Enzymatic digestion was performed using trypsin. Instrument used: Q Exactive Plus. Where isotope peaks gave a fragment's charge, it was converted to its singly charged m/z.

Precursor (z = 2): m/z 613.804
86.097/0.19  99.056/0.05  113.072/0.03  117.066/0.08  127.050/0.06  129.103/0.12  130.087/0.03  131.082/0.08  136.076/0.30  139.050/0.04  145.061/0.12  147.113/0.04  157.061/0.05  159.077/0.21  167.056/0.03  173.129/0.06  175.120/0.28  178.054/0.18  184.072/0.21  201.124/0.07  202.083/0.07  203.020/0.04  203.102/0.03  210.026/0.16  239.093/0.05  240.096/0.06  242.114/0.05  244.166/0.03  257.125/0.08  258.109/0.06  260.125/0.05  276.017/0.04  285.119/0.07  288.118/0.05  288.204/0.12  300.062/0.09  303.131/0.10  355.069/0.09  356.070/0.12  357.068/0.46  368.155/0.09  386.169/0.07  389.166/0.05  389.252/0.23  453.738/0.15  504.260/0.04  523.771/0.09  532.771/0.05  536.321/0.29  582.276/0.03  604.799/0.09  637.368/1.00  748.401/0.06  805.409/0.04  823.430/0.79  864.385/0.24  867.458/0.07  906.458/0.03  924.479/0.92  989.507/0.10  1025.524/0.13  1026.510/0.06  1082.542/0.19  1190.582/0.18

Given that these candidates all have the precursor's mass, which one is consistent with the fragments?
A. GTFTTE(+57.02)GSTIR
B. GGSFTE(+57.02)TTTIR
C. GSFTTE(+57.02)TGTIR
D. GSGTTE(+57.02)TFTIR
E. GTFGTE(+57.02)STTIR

It is D, GSGTTE(+57.02)TFTIR. Ion matches (b and y): 4 for A, 5 for B, 5 for C, 12 for D and 4 for E.

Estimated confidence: 90%
Fragment matches: 86.097 (immonium L/I), 117.066 (a2), 127.050 (b2-H2O), 131.082 (GT-CO internal), 145.061 (b2), 159.077 (GT internal), 175.120 (y1), 184.072 (b3-H2O), 202.083 (b3), 203.102 (TT internal), 242.114 (GTT-H2O internal), 260.125 (GTT internal), 285.119 (b4-H2O), 288.118 (TE(+57.02) internal), 288.204 (y2), 303.131 (b4), 386.169 (b5-H2O), 389.166 (TTE(+57.02) internal), 389.252 (y3), 453.738 (y7-H2O++), 504.260 (y8-H2O++), 532.771 (y9-H2O++), 536.321 (y4), 604.799 (precursor-H2O++), 637.368 (y5), 823.430 (y6), 924.479 (y7), 1025.524 (y8), 1082.542 (y9)